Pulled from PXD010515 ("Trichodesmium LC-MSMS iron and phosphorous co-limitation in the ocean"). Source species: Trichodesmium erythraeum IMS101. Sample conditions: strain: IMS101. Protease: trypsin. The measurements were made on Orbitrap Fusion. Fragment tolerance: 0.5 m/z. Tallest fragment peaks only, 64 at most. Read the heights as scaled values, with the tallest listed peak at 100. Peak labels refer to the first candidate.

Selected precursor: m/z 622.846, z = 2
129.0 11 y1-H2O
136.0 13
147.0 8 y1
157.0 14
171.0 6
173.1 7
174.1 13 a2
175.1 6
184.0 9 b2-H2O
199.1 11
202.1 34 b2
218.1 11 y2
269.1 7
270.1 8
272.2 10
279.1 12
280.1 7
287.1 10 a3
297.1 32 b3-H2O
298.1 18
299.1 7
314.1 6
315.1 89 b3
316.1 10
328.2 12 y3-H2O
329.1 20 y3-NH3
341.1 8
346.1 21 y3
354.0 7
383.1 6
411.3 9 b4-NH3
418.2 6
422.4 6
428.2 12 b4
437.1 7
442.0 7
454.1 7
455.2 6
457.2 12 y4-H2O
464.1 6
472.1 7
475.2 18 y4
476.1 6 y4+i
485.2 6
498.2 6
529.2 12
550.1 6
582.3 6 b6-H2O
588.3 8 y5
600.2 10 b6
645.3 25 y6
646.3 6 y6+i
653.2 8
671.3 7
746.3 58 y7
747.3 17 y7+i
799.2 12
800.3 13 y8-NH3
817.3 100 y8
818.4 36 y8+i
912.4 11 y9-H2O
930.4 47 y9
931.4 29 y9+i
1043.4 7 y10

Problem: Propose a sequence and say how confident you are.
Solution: {"NSLIATGLEQAK": 0.99}

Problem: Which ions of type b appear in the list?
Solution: b2, b3, b4 and b6.

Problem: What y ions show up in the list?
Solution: y1, y2, y3, y4, y5, y6, y7, y8, y9 and y10.